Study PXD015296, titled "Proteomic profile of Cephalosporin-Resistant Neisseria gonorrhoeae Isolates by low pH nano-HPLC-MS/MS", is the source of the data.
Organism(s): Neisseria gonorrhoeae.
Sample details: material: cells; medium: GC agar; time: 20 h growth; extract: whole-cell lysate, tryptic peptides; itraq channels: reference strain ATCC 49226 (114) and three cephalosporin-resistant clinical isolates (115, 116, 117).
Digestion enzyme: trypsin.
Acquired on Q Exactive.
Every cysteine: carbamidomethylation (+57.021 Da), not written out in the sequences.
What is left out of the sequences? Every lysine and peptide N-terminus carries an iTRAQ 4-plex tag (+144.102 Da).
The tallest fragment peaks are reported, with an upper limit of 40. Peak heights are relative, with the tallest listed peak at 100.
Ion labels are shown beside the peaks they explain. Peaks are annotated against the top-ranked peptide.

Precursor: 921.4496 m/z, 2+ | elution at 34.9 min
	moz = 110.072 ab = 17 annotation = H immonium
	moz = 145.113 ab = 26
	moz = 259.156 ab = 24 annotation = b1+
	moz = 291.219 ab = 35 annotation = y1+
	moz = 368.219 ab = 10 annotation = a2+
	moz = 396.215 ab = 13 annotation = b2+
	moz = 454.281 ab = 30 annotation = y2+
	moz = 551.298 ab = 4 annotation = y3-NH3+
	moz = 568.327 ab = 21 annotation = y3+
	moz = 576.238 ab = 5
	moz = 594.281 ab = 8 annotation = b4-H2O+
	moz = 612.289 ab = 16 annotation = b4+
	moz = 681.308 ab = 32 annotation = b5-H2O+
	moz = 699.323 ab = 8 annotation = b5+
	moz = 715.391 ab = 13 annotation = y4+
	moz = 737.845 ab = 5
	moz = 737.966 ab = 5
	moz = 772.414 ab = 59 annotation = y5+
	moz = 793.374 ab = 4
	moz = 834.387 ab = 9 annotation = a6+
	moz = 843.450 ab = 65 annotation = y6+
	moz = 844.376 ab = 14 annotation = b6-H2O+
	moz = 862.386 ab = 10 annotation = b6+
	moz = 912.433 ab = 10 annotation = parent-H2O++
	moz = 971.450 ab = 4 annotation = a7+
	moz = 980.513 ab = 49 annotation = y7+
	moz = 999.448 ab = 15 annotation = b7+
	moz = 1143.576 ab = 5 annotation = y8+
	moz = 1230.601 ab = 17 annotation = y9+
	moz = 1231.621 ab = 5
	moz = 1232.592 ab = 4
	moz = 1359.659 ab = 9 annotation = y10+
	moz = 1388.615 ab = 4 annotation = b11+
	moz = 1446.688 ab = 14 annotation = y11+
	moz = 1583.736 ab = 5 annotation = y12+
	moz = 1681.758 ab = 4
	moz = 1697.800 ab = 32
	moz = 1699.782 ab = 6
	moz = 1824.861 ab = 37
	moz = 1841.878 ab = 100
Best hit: NHSESYHAGFNYK
Certainty: 90%
Theoretical neutral mass: 1840.8736 Da; Error: +6.0 ppm; Share of listed intensity explained: 69%; Cleavages seen: 12 of 12; Neutral mass: 1840.885 Da